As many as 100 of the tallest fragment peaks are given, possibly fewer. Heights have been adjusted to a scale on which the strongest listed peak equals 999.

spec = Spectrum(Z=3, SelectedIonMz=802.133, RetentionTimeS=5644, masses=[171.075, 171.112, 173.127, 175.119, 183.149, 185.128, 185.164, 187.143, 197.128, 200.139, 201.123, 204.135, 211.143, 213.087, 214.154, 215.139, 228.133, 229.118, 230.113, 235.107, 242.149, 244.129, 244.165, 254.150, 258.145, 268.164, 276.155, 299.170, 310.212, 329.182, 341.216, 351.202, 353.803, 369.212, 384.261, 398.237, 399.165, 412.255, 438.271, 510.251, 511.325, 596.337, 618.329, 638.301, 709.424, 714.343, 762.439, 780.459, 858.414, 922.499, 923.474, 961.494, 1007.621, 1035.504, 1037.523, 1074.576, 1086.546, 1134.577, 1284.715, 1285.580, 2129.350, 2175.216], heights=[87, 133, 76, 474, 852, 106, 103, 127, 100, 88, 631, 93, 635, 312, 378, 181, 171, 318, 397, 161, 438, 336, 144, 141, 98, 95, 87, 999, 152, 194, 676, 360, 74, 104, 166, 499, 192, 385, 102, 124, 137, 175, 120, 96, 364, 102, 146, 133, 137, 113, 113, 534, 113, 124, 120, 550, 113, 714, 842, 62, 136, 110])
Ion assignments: 244.165 [y(2)]; 341.216 [y(3)]; 398.237 [y(4)]; 511.325 [y(5)]; 961.494 [y(9)]; 1074.576 [y(10)]; 1284.715 [y(12)]; 171.112 [b(1)]; 242.149 [b(2)]; 299.170 [b(3)]; 412.255 [b(4)]; 780.459 [b(8)]; 329.182 [y(6)-17(2+)]; 762.439 [b(8)-18]; 214.154 [a(2)]; 384.261 [a(4)]; 268.164 [internal GLP]; 369.212 [internal PGIT]; 438.271 [internal LNLP]; 596.337 [internal PGITLN]
Sequence: [Carbamidomethyl]-LAGLPGITLNLPIIGETYLGPPK
Conf.: 0.75
Could also be: none in contention
Measured neutral mass: 2403.377 Da

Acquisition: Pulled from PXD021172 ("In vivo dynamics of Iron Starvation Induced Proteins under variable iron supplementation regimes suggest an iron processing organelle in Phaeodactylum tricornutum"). Biological source: Phaeodactylum tricornutum. Experimental condition: material: cells. Digestion: trypsin. For these measurements the instrument was Q Exactive Plus.